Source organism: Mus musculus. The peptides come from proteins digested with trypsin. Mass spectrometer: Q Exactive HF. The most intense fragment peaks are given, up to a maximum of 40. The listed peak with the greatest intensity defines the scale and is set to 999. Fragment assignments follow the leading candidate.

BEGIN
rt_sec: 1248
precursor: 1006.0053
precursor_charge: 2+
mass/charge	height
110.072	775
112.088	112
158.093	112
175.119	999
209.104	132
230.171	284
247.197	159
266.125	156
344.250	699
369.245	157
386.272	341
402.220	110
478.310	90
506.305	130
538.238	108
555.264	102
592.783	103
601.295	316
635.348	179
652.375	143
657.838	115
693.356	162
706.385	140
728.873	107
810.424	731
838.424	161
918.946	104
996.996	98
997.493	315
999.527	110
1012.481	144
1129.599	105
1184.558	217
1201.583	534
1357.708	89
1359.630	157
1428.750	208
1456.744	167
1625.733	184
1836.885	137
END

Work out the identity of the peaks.
175.119 -> y1; 555.264 -> y4; 810.424 -> y7; 1012.481 -> y9; 1359.630 -> y12; 1625.733 -> y14; 386.272 -> b1; 652.375 -> b3; 999.527 -> b6; 1201.583 -> b8; 601.295 -> b8 2+; 657.838 -> b9 2+; 693.356 -> b10 2+; 1456.744 -> b11; 728.873 -> b11 2+; 1836.885 -> b14; 918.946 -> b14 2+; 158.093 -> y1-NH3; 538.238 -> y4-NH3; 506.305 -> b2-NH3; 635.348 -> b3-NH3; 706.385 -> b4-NH3; 1184.558 -> b8-NH3; 592.783 -> b8-NH3 2+; 1428.750 -> a11; 996.996 -> precursor-H2O 2+; 997.493 -> precursor-NH3 2+; 209.104 -> internal AH; 266.125 -> internal HQ; 110.072 -> imm H; 112.088 -> imm R-NH3; 230.171 -> whole tag

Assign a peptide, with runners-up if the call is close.
[TMT6plex]-RHEAFESDLAAHQDR
Estimated confidence: 0.99
Next best: none

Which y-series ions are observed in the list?
y1, y4, y7, y9, y12 and y14.

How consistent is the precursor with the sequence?
The theoretical value, m/z 1006.0008, yields a relative error of +4.5 ppm.